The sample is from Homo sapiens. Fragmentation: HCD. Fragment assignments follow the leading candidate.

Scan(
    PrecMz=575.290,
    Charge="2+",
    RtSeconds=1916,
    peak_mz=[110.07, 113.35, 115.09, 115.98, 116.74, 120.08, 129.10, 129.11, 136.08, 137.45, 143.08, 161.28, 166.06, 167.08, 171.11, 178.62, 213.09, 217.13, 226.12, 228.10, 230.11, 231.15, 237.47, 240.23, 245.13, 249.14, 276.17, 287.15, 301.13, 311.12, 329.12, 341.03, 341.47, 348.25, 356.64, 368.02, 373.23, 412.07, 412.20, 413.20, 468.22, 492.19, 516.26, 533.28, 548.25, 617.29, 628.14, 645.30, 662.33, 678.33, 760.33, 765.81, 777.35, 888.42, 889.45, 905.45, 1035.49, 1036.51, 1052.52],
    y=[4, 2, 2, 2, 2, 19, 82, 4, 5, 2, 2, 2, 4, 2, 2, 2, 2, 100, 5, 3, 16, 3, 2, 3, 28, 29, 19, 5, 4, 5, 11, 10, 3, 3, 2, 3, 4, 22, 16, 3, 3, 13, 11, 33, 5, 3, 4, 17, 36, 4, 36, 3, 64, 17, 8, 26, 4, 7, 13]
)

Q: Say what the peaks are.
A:
- y(2) +PN, 230.11
- y(4) +FR, 533.28
- y(5) +E, 662.33
- y(6) +D, 777.35
- y(7) +K, 905.45
- y(8) +F, 1052.52
- b(2) +PF, 245.13
- b(3) +K, 373.23
- b(5) +DE, 617.29
- y(2)-NH3, 213.09
- y(4)-NH3, 516.26
- y(5)-NH3, 645.30
- y(6)-NH3, 760.33
- y(7)-NH3, 888.42
- y(8)-NH3, 1035.49
- a(2), 217.13
- internal FK, 276.17
- internal DEFR, 548.25
- imm(F), 120.08

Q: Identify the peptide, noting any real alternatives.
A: PFKDEFRPN, very high, 99%

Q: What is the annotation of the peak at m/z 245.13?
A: Peak at m/z 245.13, assigned b(2): the first 2 residues (PF), charge 1+.

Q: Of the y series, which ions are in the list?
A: y2, y4, y5, y6, y7 and y8.

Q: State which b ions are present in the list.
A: b2, b3 and b5.

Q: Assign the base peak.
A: Assignment for m/z 217.13: a(2), i.e. the first 2 residues (PF), charge 1+, minus CO.